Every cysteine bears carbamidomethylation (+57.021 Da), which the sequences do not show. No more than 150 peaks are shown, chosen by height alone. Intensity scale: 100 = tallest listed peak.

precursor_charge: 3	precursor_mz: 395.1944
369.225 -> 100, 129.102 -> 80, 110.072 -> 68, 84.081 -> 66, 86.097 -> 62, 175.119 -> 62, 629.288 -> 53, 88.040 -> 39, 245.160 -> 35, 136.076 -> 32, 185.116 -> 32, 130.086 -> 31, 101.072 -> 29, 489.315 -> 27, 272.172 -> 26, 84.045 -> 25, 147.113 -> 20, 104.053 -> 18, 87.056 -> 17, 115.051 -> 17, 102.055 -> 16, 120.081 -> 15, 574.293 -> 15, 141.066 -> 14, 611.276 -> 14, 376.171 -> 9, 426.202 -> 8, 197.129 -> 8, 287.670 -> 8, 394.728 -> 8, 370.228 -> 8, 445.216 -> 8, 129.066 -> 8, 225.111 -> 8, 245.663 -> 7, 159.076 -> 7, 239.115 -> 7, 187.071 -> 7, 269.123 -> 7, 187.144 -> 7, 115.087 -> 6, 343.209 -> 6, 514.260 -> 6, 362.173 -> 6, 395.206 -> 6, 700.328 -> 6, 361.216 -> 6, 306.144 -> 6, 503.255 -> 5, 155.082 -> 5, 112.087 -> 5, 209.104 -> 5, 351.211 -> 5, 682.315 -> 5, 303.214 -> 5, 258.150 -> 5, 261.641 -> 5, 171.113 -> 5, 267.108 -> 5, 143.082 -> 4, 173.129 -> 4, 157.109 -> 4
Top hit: ERVEDADPPR
Confidence: secure
Runners-up: none found
Calculated mass: 1182.5629 Da
Intensity explained: 37%
Backbone bonds with an ion: 6 of 9
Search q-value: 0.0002
Residues the ladder does not order: E1-E4
Peak assignments: [(84.05, "immonium E-18"), (88.04, "immonium D"), (102.06, "a1"), (112.09, "immonium R-17"), (157.11, "y1-18"), (175.12, "y1"), (185.12, "y3^2"), (269.12, "b2-17"), (272.17, "y2"), (306.14, "b5-18^2"), (351.21, "y3-18"), (369.23, "y3"), (370.23, "y3 13C"), (514.26, "b4"), (611.28, "b5-18"), (629.29, "b5"), (682.32, "b6-18"), (700.33, "b6")]

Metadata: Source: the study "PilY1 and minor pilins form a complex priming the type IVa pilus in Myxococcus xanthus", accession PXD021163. This sample is of Myxococcus xanthus DK 1622 origin. Sample conditions: strain: DK1622 derivative. Enzymatic digestion was performed using trypsin. Acquisition instrument: Q Exactive.